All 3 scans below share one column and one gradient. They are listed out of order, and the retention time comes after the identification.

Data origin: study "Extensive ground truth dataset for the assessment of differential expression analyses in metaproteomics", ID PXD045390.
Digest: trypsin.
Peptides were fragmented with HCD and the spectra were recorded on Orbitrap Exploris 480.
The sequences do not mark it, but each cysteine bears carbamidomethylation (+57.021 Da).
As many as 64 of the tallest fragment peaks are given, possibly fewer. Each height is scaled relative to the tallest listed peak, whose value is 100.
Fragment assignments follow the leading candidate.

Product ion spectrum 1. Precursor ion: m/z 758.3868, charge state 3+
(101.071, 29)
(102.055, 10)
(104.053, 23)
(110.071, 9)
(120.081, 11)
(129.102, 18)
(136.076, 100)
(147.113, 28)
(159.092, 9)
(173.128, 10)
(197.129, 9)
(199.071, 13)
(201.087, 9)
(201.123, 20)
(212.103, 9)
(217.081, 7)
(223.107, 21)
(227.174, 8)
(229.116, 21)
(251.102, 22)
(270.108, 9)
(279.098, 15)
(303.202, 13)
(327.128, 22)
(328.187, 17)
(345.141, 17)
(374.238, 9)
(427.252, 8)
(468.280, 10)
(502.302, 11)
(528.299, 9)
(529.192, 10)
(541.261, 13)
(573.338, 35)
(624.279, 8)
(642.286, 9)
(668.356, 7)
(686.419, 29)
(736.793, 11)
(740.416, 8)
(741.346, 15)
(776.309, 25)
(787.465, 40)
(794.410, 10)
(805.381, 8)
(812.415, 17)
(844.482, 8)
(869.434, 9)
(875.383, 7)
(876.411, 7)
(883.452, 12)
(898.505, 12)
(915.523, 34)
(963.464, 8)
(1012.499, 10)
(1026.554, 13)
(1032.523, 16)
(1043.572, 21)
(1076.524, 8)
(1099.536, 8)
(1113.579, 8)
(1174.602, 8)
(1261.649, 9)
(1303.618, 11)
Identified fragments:
ion	m/z
Imm-Q	101.071
Imm-E	102.055
Imm-M	104.053
y1-H2O	129.102
y1	147.113
int. VT-CO	173.128
int. PV	197.129
b2-H2O	199.071
int. AE	201.087
int. VT	201.123
b2	217.081
y3	303.202
b3-H2O	327.128
b3	345.141
y4	374.238
int. PVTGI	468.280
y5	502.302
b5	541.261
y6	573.338
y7	686.419
y8	787.465
b8-H2O	794.410
b8	812.415
b9	883.452
y9-NH3	898.505
y9	915.523
b10	1012.499
y10-NH3	1026.554
y10	1043.572
b11	1099.536
y12	1261.649
Candidate: N[+0.9840]TQPVTGIAESMQQTLAQAGVK (confidence 0.98)
Retention time: 122.0 min

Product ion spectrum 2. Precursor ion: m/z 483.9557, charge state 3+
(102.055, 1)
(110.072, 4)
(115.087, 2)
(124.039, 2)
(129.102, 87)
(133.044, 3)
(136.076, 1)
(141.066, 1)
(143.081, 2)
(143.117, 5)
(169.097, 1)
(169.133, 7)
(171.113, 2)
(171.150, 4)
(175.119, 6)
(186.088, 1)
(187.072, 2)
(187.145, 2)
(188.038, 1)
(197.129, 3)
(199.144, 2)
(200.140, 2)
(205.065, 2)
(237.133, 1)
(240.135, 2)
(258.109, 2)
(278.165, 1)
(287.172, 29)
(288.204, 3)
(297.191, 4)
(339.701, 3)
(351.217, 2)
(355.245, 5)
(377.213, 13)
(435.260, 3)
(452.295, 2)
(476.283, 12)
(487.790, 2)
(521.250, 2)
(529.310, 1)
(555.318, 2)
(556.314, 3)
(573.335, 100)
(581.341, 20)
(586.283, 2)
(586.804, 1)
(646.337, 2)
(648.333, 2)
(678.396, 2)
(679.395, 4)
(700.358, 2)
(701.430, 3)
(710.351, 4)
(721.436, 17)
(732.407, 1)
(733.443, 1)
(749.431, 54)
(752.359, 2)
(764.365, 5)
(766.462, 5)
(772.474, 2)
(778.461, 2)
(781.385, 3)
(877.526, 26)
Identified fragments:
ion	m/z
Imm-E	102.055
int. PA	169.097
int. PV-CO	169.133
a2	171.150
y1	175.119
int. PV	197.129
b2	199.144
int. AK	200.140
y5-H2O²⁺	278.165
y5²⁺	287.172
int. PAK	297.191
b6²⁺	339.701
y6²⁺	351.217
b3	355.245
y3	377.213
y8²⁺	435.260
b4	452.295
y4	476.283
b9²⁺	487.790
y5-NH3	556.314
y5	573.335
b5	581.341
b6	678.396
y6	701.430
a7	721.436
b7-NH3	732.407
b7	749.431
y7	772.474
b8	877.526
Candidate: VVRPEPAKPVTTR (confidence 0.99)
Retention time: 37.2 min

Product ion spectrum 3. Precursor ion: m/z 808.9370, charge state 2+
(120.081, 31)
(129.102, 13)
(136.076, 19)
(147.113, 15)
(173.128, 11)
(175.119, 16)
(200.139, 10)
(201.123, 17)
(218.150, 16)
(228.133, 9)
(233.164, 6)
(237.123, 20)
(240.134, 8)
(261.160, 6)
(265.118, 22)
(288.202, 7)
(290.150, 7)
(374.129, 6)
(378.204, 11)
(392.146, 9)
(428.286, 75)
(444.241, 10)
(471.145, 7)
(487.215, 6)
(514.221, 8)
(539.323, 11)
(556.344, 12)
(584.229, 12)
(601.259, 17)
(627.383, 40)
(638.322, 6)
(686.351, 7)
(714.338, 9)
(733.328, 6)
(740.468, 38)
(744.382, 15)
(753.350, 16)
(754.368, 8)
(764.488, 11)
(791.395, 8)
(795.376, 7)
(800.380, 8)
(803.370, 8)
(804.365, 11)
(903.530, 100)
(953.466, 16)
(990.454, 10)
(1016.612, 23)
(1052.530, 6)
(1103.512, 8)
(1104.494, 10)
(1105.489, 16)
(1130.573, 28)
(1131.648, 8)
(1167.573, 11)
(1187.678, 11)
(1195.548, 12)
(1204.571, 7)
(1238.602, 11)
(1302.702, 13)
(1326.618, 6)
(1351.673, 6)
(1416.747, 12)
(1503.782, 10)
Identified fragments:
ion	m/z
y1-H2O	129.102
Imm-Y	136.076
y1	147.113
a2	173.128
y2-H2O	200.139
b2	201.123
y2	218.150
int. NI	228.133
b3-H2O	240.134
y4	428.286
b6	487.215
y5-NH3	539.323
y5	556.344
b7-NH3	584.229
b7	601.259
y6	627.383
a8	686.351
b8	714.338
y7	740.468
y8	903.530
y9	1016.612
y11	1187.678
y12	1302.702
y14	1416.747
y15	1503.782
Candidate: ISGGN[+0.9840]GNIYLAQPLAK (confidence 0.98)
Retention time: 89.0 min